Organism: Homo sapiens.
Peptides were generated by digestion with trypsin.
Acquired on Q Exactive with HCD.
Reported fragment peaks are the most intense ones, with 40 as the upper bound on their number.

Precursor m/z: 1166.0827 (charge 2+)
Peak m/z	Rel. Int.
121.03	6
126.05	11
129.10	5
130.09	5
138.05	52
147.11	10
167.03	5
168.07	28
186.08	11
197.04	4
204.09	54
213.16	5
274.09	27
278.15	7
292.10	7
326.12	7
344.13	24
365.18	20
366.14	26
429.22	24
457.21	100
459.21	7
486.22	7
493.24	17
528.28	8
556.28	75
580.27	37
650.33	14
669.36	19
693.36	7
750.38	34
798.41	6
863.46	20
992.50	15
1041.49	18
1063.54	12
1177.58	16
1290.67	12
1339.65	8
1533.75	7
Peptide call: C[Pyro-carbamidomethyl]SLLVLENELNAELGLSGASMK (prob. 70%) or other (prob. 30%)
Measured neutral mass: 2330.151 Da
Assignments:
147.11: y1
278.15: y2
365.18: y3
493.24: y5
580.27: y6
693.36: y7
750.38: y8
863.46: y9
992.50: y10
1063.54: y11
1177.58: y12
1290.67: y13
1533.75: y15
344.13: b3
457.21: b4
556.28: b5
669.36: b6
798.41: b7
1041.49: b9
1339.65: b12
129.10: y1-H2O
130.09: y1-NH3
326.12: b3-H2O
429.22: a4
528.28: a5
213.16: int. LV
486.22: int. LENE